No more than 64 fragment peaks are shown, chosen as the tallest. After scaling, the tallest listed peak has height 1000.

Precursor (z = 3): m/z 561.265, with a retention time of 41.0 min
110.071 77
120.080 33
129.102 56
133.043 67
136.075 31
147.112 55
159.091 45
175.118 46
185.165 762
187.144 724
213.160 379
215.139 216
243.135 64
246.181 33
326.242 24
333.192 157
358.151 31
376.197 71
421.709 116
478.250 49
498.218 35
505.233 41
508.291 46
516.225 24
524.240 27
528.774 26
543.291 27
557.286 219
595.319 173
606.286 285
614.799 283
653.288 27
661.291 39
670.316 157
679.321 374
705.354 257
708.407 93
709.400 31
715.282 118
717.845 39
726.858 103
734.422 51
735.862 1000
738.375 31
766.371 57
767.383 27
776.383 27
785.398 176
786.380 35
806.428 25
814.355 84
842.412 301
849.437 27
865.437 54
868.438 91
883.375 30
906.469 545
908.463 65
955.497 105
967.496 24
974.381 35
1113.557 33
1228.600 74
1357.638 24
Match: RPGDC(cam)EVC(cam)ISYLGR (85%); else something unlisted (15%)
Modifications: carbamidomethylation on C5 and carbamidomethylation on C8
Chemical formula: C69H112N22O23S2
Monoisotopic mass: 1680.7712 Da
Matched intensity: 10%
Source protein: Mesencephalic astrocyte-derived neurotrophic factor (Manf, Q9CXI5)
Protein's organism: Mus musculus
Cleavage: one end was not made by the enzyme
Peak identities:
110.071 77 unassigned
120.080 33 unassigned
129.102 56 unassigned
133.043 67 imm C(cam)
136.075 31 imm Y
147.112 55 unassigned
159.091 45 unassigned
175.118 46 y1
185.165 762 unassigned
187.144 724 unassigned
213.160 379 unassigned
215.139 216 unassigned
243.135 64 unassigned
246.181 33 unassigned
326.242 24 unassigned
333.192 157 unassigned
358.151 31 b6²⁺
376.197 71 unassigned
421.709 116 unassigned
478.250 49 unassigned
498.218 35 unassigned
505.233 41 unassigned
508.291 46 y4
516.225 24 unassigned
524.240 27 unassigned
528.774 26 unassigned
543.291 27 unassigned
557.286 219 unassigned
595.319 173 y5
606.286 285 unassigned
614.799 283 unassigned
653.288 27 unassigned
661.291 39 unassigned
670.316 157 unassigned
679.321 374 unassigned
705.354 257 unassigned
708.407 93 y6
709.400 31 unassigned
715.282 118 b6
717.845 39 unassigned
726.858 103 unassigned
734.422 51 unassigned
735.862 1000 unassigned
738.375 31 unassigned
766.371 57 unassigned
767.383 27 unassigned
776.383 27 unassigned
785.398 176 unassigned
786.380 35 unassigned
806.428 25 unassigned
814.355 84 b7
842.412 301 unassigned
849.437 27 unassigned
865.437 54 unassigned
868.438 91 y7
883.375 30 unassigned
906.469 545 unassigned
908.463 65 unassigned
955.497 105 unassigned
967.496 24 y8
974.381 35 b8
1113.557 33 unassigned
1228.600 74 unassigned
1357.638 24 unassigned

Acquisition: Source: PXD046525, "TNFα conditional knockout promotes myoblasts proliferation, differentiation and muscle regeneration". The specimen is from Mus musculus. Nuclear/cytoplasmic protein kit extraction, sonication, acetone precipitation, trypsin digestion, DTT/IAA; nanoLC (EASY-nLC 1200, 25 cm C18, 90 min gradient) on Orbitrap Exploris 480 with FAIMS (-45/-65 V), DDA top-25 HCD. Conditions of this sample: material: primary myoblasts; genotype: floxed control (Tnf flox); time: 2 days differentiation; extract: cytoplasmic protein fraction. The protease used was trypsin. Fragmentation was carried out by HCD, with Orbitrap Exploris 480 as the instrument.